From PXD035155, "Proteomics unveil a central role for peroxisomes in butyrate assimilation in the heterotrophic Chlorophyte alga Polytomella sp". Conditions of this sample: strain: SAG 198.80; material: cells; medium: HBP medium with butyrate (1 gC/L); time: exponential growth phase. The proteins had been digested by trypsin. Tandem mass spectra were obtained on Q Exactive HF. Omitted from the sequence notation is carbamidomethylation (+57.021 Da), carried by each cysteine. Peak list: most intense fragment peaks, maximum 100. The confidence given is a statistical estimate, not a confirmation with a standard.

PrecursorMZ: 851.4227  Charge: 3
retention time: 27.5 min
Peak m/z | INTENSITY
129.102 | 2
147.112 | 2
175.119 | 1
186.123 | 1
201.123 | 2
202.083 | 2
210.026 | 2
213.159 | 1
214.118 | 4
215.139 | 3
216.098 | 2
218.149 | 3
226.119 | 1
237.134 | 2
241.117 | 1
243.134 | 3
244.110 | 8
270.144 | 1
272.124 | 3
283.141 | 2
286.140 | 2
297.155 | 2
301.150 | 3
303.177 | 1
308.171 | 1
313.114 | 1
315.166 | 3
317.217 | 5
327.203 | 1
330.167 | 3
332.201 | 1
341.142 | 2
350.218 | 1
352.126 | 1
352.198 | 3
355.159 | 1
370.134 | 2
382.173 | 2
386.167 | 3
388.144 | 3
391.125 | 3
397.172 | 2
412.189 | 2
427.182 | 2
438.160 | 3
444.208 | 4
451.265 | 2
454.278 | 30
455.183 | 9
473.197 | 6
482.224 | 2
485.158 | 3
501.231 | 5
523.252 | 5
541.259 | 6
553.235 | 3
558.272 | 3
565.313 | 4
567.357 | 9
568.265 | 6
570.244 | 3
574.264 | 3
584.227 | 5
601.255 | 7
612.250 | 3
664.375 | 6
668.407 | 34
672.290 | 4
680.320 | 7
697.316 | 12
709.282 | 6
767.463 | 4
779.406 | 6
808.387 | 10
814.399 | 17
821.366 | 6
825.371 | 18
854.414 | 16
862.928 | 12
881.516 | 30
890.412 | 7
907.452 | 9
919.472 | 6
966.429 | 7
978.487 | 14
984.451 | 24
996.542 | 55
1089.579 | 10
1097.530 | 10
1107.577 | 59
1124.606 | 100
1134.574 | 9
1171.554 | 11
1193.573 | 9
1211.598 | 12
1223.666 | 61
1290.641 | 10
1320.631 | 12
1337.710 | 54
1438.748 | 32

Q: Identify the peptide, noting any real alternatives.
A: GDVNSIEIGDNTNVQDNVTIHVAK
Confidence: secure

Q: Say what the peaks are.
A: 1124.61 y10; 1223.67 y11; 1107.58 y10-NH3; 996.54 y9; 1337.71 y12; 668.41 y6; 1438.75 y13; 454.28 y4; 881.52 y8; 854.41 y16-NH3^2+; 697.32 b7-H2O; 862.93 y16^2+; 567.36 y5; 455.18 b5-H2O; 473.20 b5; 919.47 y17^2+; 568.27 b6-H2O; 317.22 y3; 214.12 internal VN; 444.21 internal NSIE; 352.20 internal TIH; 243.13 internal IE; 272.12 b3; 388.14 internal GDNT; 315.17 internal NSI; 218.15 y2; 330.17 internal SIE; 386.17 b4; 215.14 internal TI; 301.15 internal VNS; 297.16 internal NSI-H2O; 283.14 internal VNS-H2O; 237.13 internal HV; 202.08 internal NS; 451.27 internal VTIH; 201.12 y2-NH3; 147.11 y1; 129.10 y1-H2O; 216.10 internal NT; 286.14 internal IGD; 186.12 internal VN-CO; 350.22 internal IHV; 308.17 internal HVA

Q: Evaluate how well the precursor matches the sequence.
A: The mass error is -2.0 ppm, as the calculated m/z is 851.4244.